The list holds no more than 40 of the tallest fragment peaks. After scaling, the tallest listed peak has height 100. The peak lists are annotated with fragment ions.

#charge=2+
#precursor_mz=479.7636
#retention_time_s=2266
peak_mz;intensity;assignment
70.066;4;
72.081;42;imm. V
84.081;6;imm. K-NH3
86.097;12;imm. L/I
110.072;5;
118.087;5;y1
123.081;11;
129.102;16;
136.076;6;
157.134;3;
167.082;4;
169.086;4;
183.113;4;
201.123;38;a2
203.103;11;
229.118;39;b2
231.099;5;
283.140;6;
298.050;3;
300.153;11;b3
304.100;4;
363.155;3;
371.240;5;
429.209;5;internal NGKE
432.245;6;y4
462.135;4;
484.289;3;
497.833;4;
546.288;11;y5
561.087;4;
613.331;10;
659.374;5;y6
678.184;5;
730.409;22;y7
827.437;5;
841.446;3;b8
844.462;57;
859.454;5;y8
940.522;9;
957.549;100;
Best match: VEALNGKEV (confidence 99%)
Mods: none | Backbone bonds with an ion: 6 of 8 | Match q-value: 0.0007 | Protein: Parkinson disease protein 7 (PARK7, Q99497) | Residues: 169-177 | Precursor neutral mass: 957.513 Da | Order taken from the database: G6-E8

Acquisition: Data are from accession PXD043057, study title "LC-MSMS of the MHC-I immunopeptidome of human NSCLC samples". The sample was prepared from Homo sapiens. The sample: material: lung tumor tissue; clinical group: non-small cell lung carcinoma; extract: MHC class I immunoprecipitation (W6/32), eluted peptides. Undigested sample; no protease applied. Instrument: orbitrap.